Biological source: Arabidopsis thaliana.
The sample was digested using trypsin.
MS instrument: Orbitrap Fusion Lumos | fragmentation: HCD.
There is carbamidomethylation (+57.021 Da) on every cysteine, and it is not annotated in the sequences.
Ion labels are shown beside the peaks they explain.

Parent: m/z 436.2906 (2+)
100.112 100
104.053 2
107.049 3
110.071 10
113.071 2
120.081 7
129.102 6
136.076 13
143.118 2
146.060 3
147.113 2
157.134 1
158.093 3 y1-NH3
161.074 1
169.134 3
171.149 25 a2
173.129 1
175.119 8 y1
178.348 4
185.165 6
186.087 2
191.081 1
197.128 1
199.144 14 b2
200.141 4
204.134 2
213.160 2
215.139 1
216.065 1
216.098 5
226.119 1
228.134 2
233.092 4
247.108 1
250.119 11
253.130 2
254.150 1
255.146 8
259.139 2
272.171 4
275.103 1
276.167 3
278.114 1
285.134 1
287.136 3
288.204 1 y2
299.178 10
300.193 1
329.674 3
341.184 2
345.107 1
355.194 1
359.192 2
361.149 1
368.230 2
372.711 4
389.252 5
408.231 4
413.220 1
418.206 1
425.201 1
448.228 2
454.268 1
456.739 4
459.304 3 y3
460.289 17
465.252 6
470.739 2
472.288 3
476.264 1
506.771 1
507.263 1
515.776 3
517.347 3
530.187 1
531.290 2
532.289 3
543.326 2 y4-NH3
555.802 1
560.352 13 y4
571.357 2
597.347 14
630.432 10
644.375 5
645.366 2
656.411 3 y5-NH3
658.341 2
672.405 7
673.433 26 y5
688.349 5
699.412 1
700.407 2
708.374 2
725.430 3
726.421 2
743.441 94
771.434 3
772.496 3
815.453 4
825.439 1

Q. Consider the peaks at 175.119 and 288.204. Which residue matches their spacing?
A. gap=113.085; residue=leucine or isoleucine (L/I); residue mass=113.084

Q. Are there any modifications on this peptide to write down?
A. Yes - carbamylation on K5.

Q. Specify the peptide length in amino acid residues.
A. The peptide has 7 residues.

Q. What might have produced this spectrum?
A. VVITK(+43.01)LR (90%)

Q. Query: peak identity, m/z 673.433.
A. The peak at m/z 673.433 is y5: the last 5 residues (ITKLR), charge 1+.

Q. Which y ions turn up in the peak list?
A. y1, y2, y3, y4 and y5.